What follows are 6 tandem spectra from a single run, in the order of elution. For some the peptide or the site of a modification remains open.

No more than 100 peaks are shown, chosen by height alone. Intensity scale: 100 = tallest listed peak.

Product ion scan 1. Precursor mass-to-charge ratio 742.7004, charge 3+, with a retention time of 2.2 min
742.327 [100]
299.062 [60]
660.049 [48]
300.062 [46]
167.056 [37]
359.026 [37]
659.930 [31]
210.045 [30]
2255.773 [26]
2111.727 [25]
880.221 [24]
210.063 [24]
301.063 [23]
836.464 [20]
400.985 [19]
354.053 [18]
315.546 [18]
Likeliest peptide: no confident match

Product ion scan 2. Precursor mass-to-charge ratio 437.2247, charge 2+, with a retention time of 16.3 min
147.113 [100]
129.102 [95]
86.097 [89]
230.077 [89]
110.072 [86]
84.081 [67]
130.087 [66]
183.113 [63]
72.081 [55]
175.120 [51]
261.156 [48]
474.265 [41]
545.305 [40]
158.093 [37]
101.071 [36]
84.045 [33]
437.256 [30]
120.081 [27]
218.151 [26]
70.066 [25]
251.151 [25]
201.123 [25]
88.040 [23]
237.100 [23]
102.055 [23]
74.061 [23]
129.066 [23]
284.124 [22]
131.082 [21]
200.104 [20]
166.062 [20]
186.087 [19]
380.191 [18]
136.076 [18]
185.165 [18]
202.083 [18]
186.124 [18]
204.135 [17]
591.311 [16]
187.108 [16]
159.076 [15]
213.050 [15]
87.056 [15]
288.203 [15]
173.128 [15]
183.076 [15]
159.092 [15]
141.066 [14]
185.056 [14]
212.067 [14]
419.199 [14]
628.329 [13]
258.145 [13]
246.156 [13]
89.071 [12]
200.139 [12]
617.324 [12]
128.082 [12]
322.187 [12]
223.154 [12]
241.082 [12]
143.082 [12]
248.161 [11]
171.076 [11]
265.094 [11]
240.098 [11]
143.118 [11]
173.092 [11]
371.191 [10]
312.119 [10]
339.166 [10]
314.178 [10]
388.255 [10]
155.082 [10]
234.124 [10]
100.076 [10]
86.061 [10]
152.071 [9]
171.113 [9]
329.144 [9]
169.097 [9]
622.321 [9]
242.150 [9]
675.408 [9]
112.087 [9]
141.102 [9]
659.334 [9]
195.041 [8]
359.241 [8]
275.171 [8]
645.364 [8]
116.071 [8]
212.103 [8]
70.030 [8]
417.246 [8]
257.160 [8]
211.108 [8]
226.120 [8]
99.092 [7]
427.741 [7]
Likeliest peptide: DNVAGGVGGK
Confidence: 95%
Runners-up: none in contention
Explained peaks: 72.081 (Imm-V) | 84.081 (Imm-K-NH3) | 87.056 (Imm-N) | 88.040 (a(1)) | 129.102 (y(1)-H2O) | 130.087 (y(1)-NH3) | 147.113 (y(1)) | 186.087 (internal-AGG) | 186.124 (y(2)-H2O) | 187.108 (y(2)-NH3) | 202.083 (a(2)) | 204.135 (y(2)) | 212.067 (b(2)-H2O) | 213.050 (b(2)-NH3) | 230.077 (b(2)) | 261.156 (y(3)) | 312.119 (b(3)-NH3) | 314.178 (y(8)-NH3++) | 329.144 (b(3)) | 417.246 (y(5)) | 474.265 (y(6)) | 545.305 (y(7))

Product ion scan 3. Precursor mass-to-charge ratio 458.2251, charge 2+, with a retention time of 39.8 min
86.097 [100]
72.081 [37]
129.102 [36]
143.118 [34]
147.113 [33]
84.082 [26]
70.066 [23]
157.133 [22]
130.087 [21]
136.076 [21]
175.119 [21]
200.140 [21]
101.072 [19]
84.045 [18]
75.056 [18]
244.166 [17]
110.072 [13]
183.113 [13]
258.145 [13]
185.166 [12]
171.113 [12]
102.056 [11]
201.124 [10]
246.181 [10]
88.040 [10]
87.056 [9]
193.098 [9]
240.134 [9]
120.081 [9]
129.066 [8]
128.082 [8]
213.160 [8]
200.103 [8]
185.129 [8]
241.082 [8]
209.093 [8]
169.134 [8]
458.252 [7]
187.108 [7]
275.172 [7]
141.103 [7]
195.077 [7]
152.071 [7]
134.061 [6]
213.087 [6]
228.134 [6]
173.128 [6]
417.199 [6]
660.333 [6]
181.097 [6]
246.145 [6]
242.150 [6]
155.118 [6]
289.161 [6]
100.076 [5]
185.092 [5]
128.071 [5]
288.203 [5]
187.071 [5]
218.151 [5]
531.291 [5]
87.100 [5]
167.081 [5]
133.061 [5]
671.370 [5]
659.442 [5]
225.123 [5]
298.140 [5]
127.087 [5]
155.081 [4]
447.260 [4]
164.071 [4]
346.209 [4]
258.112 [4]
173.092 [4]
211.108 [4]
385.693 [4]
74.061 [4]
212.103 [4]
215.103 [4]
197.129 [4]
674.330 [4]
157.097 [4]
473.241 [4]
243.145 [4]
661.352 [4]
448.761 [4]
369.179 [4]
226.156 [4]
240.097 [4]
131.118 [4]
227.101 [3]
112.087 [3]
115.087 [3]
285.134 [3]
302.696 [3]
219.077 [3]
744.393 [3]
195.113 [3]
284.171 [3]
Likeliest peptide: no confident match

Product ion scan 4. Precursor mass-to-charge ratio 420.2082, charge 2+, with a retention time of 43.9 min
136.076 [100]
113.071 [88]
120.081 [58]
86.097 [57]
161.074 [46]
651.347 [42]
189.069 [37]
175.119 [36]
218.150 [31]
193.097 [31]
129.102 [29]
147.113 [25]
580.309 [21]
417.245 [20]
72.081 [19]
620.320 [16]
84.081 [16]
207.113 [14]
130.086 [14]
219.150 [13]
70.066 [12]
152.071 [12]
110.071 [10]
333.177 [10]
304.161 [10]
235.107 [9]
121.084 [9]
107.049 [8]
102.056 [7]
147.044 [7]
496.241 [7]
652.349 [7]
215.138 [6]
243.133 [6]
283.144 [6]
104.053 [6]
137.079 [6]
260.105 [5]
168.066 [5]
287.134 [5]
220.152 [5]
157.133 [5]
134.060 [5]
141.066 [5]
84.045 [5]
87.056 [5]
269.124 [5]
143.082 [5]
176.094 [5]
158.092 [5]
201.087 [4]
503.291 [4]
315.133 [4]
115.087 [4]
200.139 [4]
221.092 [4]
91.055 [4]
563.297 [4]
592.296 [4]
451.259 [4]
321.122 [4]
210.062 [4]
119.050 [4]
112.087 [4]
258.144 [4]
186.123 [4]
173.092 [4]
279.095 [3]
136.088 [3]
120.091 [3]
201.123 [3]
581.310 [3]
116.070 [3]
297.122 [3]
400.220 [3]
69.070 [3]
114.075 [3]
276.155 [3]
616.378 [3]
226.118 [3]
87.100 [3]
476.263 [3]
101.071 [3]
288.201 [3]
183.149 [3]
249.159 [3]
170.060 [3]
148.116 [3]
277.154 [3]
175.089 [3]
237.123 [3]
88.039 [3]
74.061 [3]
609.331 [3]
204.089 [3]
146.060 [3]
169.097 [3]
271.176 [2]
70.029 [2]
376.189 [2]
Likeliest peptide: GMAYIER
Confidence: 80%
Runners-up: none in contention
Explained peaks: 84.045 (Imm-E-H2O) | 86.097 (Imm-L/I) | 87.100 (Imm-L/I 13C) | 102.056 (Imm-E) | 104.053 (Imm-M) | 112.087 (Imm-R-NH3) | 136.076 (Imm-Y) | 137.079 (Imm-Y 13C) | 158.092 (y(1)-NH3) | 161.074 (a(2)) | 175.119 (y(1)) | 189.069 (b(2)) | 260.105 (b(3)) | 287.134 (y(2)-NH3) | 304.161 (y(2)) | 400.220 (y(3)-NH3) | 417.245 (y(3)) | 580.309 (y(4)) | 581.310 (y(4) 13C) | 651.347 (y(5)) | 652.349 (y(5) 13C)

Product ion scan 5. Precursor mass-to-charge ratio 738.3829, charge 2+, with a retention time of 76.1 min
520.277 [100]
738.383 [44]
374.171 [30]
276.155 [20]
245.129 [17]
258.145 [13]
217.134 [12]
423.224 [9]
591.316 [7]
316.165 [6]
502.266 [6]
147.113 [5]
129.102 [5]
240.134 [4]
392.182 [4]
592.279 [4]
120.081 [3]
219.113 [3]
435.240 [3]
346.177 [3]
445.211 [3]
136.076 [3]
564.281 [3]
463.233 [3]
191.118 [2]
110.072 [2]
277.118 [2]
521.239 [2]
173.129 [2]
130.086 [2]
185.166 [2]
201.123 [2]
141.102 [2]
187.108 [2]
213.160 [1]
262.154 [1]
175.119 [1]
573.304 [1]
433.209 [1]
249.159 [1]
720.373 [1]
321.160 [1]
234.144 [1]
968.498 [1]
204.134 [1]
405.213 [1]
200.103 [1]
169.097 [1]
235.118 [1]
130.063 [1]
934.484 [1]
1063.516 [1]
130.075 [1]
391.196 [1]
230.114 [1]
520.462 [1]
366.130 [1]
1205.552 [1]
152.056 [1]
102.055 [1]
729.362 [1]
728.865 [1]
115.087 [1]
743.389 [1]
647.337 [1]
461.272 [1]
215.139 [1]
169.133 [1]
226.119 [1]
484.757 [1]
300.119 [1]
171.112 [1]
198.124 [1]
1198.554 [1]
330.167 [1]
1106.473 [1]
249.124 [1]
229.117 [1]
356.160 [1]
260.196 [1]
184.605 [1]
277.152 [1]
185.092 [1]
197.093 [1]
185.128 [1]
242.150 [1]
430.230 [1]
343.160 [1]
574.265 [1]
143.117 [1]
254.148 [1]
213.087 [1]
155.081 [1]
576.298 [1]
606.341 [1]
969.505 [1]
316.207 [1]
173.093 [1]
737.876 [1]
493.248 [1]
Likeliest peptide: no peptide assigned

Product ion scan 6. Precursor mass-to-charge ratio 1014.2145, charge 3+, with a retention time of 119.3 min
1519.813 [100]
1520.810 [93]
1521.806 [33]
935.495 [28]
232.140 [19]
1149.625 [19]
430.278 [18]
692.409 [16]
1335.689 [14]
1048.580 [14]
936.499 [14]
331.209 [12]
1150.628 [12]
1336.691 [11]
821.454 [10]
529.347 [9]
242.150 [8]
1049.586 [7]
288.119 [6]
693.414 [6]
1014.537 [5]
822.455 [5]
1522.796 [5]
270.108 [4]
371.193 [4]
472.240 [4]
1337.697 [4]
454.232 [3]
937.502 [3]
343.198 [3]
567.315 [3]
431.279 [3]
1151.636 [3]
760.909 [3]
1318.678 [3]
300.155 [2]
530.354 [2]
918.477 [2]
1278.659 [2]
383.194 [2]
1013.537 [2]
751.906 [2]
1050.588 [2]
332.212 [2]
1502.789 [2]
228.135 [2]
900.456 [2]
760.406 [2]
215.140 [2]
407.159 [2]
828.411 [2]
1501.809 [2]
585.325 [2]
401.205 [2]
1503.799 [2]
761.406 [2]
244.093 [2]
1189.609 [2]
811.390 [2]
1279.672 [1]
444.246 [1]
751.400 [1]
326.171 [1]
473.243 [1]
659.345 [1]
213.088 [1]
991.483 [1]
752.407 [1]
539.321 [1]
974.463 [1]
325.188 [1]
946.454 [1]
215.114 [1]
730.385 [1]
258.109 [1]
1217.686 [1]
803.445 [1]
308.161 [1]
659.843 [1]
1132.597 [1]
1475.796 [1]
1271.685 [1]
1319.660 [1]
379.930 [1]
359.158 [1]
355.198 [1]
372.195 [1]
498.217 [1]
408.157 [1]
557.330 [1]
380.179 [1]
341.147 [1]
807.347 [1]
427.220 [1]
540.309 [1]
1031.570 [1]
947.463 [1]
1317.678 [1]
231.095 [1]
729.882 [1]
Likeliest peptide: no confident match

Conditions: The study covers Caenorhabditis elegans and Homo sapiens. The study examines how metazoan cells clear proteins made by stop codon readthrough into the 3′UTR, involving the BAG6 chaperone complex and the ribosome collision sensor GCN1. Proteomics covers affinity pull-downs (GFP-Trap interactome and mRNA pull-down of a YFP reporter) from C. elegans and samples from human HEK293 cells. Enzymatic digestion was performed using trypsin. Peptides were fragmented with HCD and the spectra were recorded on Q Exactive HF.